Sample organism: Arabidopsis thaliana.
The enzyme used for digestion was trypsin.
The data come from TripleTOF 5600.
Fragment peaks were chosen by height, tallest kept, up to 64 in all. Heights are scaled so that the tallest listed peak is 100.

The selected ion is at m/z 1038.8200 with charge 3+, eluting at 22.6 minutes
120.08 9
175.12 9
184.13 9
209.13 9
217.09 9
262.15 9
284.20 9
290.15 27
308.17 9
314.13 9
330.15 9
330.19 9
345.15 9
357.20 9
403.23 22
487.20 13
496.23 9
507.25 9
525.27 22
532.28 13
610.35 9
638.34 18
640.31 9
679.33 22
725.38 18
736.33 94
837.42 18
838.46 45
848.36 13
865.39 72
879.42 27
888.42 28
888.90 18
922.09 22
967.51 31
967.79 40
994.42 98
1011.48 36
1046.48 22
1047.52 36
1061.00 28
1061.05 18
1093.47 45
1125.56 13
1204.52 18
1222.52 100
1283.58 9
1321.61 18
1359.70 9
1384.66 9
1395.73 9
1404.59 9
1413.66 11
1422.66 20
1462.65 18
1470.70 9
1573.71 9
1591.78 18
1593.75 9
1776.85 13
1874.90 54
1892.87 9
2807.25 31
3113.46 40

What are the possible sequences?
#1 VGPDGVLSIESSSSFETTVEVEEGM[+15.9949]EIDR (prob. 99%)

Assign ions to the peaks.
| m/z | ion |
|---|---|
| 1222.52 | y10 |
| 994.42 | y8 |
| 736.33 | y6 |
| 1874.90 | b19-H2O |
| 1093.47 | y9 |
| 838.46 | b9 |
| 967.51 | b10 |
| 2807.25 | b27-H2O |
| 290.15 | y2 |
| 525.27 | b6 |
| 403.23 | y3 |
| 1422.66 | y12 |
| 1321.61 | y11 |
| 1591.78 | b16 |
| 725.38 | b8 |
| 1204.52 | y10-H2O |
| 532.28 | y4 |
| 848.36 | y7-NH3 |
| 120.08 | Imm-F |
| 175.12 | y1 |
| 507.25 | b6-H2O |
| 1470.70 | y27-H2O^2+ |
| 1573.71 | b16-H2O |

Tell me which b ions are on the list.
b6, b8, b9, b10 and b16.

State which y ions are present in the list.
y1, y2, y3, y4, y6, y8, y9, y10, y11 and y12.